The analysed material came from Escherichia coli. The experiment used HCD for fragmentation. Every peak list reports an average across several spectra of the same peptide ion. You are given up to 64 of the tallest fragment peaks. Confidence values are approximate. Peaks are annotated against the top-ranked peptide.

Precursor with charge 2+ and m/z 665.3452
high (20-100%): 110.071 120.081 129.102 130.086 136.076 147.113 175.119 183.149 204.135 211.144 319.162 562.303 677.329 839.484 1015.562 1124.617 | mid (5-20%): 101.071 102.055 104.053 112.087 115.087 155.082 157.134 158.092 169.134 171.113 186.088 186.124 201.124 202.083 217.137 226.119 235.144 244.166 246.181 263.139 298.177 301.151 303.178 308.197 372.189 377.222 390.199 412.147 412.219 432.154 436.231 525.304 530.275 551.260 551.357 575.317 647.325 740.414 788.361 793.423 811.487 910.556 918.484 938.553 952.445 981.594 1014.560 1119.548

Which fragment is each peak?
147.113 = y(1); 246.181 = y(2); 377.222 = y(3); 562.303 = y(5); 677.329 = y(6); 1119.548 = y(10); 211.144 = b(2); 298.177 = b(3); 412.219 = b(4); 525.304 = b(5); 129.102 = y(1)-H2O; 130.086 = y(1)-NH3; 788.361 = y(7)-NH3; 183.149 = a(2); 432.154 = int. N(deam)GQM; 101.071 = imm. Q; 104.053 = imm. M

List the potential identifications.
PLSNLQN(deam)GQMVK
Probability: 99%

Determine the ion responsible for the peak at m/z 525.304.
The ion at m/z 525.304 is b(5), corresponding to the first 5 residues (PLSNL), charge 1+.

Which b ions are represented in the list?
b2, b3, b4 and b5.